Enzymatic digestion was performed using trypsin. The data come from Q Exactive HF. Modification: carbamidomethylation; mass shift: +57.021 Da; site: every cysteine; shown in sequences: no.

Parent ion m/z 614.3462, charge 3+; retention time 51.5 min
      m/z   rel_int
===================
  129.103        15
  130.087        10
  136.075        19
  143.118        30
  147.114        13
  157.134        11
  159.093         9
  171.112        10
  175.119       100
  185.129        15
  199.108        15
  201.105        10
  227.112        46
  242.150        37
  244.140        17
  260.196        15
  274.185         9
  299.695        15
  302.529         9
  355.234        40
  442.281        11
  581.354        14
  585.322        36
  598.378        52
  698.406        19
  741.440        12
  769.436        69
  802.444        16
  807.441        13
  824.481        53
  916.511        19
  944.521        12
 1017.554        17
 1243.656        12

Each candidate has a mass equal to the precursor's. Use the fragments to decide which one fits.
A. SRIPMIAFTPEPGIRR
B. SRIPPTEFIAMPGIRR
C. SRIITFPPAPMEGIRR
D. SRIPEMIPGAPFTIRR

Answer: A

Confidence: 0.99
Labelled peaks: 175.119 y1, 598.378 y5, 299.695 y5^2, 824.481 y7, 244.140 b2, 585.322 b5, 698.406 b6, 769.436 b7, 916.511 b8, 1017.554 b9, 1243.656 b11, 581.354 y5-NH3, 807.441 y7-NH3, 227.112 b2-NH3, 143.118 internal GI-CO, 157.134 internal IA-CO, 171.112 internal GI, 185.129 internal IA, 199.108 internal TP